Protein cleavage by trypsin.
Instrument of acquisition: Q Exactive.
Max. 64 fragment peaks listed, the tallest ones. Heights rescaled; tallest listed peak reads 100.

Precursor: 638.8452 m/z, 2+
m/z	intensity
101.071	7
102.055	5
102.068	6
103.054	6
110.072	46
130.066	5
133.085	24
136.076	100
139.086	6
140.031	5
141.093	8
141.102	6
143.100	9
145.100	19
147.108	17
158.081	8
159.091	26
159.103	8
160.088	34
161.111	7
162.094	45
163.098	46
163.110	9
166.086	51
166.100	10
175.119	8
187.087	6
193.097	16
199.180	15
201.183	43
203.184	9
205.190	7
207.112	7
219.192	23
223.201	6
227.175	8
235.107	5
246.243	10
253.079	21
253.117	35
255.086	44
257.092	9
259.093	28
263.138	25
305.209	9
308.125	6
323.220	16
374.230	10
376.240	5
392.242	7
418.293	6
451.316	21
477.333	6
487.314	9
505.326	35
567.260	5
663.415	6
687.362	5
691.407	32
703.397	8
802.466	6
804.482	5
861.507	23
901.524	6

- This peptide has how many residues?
  8 amino acid residues.

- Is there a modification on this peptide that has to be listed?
  Yes; an iTRAQ 8-plex tag on the N-terminus.

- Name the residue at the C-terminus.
  F, phenylalanine.

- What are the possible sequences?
  [+304.2054]-SLWIGYSF 99%

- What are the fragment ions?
  136.08 is imm. Y | 166.09 is y1 | 253.12 is y2 | 505.33 is b2 | 691.41 is b3 | 159.09 is imm. W | 861.51 is b5 | 305.21 is intact tag | 487.31 is b2-18 | 392.24 is b1 | 477.33 is a2 | 663.42 is a3 | 235.11 is y2-18 | 804.48 is b4

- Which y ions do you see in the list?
  y1 and y2.